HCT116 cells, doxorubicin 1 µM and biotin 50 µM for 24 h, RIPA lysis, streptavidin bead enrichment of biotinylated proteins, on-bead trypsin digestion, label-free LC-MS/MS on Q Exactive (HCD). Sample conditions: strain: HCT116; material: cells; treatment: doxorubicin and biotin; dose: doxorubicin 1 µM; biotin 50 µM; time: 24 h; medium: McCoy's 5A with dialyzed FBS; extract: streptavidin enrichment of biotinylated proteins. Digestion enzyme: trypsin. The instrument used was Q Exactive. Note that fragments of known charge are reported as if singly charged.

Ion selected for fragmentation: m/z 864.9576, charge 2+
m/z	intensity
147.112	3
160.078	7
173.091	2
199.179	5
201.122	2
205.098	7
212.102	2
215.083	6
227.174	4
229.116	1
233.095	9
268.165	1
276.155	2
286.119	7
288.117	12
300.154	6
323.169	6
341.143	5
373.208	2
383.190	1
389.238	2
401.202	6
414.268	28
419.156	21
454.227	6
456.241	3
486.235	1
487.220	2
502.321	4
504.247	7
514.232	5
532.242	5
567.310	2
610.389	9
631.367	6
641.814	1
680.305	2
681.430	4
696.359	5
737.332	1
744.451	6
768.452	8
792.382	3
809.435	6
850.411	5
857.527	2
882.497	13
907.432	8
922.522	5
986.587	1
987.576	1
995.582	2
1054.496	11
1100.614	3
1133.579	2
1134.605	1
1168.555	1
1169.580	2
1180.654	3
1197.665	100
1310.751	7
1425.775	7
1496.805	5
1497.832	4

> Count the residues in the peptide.
It has 15 residues.

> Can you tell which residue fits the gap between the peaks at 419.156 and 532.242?
The two peaks differ by 113.086; this matches leucine or isoleucine (L/I), residue mass 113.084.

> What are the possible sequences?
MTADLPNELIELLEK
Chance of being right: 0.99
Could also be: none in contention

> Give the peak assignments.
1197.67 → y10
419.16 → b4
288.12 → internal TAD
233.10 → b2
205.10 → a2
1310.75 → y11
504.25 → a5
286.12 → b3-H2O
1425.78 → y12
631.37 → y5
215.08 → b2-H2O
454.23 → internal LPNE
401.20 → internal TADL
744.45 → y6
300.15 → internal ADL
532.24 → b5
1496.81 → y13
341.14 → internal PNE
514.23 → b5-H2O
199.18 → internal LI-CO
502.32 → y4
227.17 → internal LI
1100.61 → y9
147.11 → y1
1180.65 → y10-NH3
857.53 → y7
212.10 → internal PN
389.24 → y3
276.16 → y2
201.12 → internal DL-CO
567.31 → internal PNELI
173.09 → internal TA
229.12 → internal DL

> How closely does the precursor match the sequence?
m/z (calc) = 864.9580; error = -0.5 ppm.